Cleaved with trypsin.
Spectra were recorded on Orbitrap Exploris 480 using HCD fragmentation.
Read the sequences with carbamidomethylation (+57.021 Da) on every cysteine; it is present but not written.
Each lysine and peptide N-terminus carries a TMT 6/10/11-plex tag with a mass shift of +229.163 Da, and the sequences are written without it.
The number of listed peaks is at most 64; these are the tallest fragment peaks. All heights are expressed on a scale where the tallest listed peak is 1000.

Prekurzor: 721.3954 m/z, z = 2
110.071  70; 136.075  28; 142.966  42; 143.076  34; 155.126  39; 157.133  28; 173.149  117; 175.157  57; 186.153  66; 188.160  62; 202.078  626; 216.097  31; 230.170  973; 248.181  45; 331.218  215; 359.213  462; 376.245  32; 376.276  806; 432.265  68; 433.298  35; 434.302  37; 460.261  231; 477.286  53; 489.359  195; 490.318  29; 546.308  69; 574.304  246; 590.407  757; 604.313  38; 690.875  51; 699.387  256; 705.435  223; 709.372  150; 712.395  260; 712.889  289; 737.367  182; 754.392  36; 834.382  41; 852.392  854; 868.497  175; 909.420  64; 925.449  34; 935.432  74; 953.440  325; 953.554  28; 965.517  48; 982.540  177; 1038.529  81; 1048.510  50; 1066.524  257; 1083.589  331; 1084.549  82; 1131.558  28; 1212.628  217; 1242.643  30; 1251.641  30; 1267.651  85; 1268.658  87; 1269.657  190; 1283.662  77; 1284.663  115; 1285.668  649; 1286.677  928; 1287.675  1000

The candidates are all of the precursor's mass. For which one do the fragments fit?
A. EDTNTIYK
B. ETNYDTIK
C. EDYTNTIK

Final answer: B, ETNYDTIK.

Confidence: 90%
Annotation:
230.170	intact tag
852.392	b5
376.276	y1
590.407	y3
359.213	b1
1083.589	y7
953.440	b6
712.889	precursor-NH3(2+)
712.395	precursor-H2O(2+)
1066.524	b7
574.304	b3
460.261	b2
705.435	y4
331.218	a1
489.359	y2
737.367	b4
982.540	y6
868.497	y5
709.372	a4
1038.529	a7
935.432	b6-H2O
546.308	a3
432.265	a2
1048.510	b7-H2O
965.517	y6-NH3
834.382	b5-H2O
925.449	a6
216.097	int(TN)
136.075	Y immonium